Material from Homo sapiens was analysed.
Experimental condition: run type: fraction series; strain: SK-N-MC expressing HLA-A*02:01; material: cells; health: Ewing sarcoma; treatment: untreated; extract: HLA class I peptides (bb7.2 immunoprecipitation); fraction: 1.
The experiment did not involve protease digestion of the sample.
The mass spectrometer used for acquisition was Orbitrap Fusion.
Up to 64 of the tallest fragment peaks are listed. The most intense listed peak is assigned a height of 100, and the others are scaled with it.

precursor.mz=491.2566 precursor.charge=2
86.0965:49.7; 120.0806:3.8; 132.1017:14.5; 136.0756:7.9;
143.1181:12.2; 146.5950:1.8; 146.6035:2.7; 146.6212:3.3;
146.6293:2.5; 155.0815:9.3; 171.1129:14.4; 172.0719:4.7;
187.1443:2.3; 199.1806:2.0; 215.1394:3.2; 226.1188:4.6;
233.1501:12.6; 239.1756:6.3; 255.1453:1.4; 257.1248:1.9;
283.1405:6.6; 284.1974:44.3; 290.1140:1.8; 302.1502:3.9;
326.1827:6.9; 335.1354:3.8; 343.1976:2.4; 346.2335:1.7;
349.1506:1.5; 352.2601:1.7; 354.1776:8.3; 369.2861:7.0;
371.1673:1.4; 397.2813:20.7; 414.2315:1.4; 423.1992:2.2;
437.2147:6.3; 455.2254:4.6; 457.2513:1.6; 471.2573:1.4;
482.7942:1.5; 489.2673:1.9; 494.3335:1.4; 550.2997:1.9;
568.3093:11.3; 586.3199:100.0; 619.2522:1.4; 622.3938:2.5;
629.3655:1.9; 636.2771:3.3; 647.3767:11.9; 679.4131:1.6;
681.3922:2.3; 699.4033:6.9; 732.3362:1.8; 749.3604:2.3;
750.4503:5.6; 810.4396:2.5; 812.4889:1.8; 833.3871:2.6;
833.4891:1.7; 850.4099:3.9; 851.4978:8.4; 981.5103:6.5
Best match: GNYPGFLTI (95%)
Monoisotopic mass: 980.4967 Da
Share of listed intensity explained: 30%
Bonds covered: 5 of 8
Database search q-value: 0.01
Source protein: THO complex subunit 2 (THOC2, Q8NI27)
Position in protein: 1065-1073
Protein's organism: Homo sapiens
Annotation: 86.0965 [immonium L/I], 132.1017 [y1], 233.1501 [y2], 647.3767 [y6], 136.0756 [immonium Y], 981.5103 [parent], 172.0719 [b2], 302.1502 [int PGF], 850.4099 [b8], 120.0806 [immonium F], 335.1354 [b3], 636.2771 [b6], 215.1394 [y2-H2O], 833.3871 [b8-NH3], 810.4396 [y7], 749.3604 [b7], 629.3655 [y6-H2O], 732.3362 [b7-NH3], 346.2335 [y3], 619.2522 [b6-NH3]
Likely co-fragmented peptide: GLLLPGAGATL, charge 2, m/z 491.80; its peaks: 171.1129 [b2], 284.1974 [b3], 397.2813 [b4], 489.2673 [y6], 494.3335 [b5], 586.3199 [y7], 622.3938 [b7], 679.4131 [b8], 699.4033 [y8], 750.4503 [b9], 812.4889 [y9], 851.4978 [b10]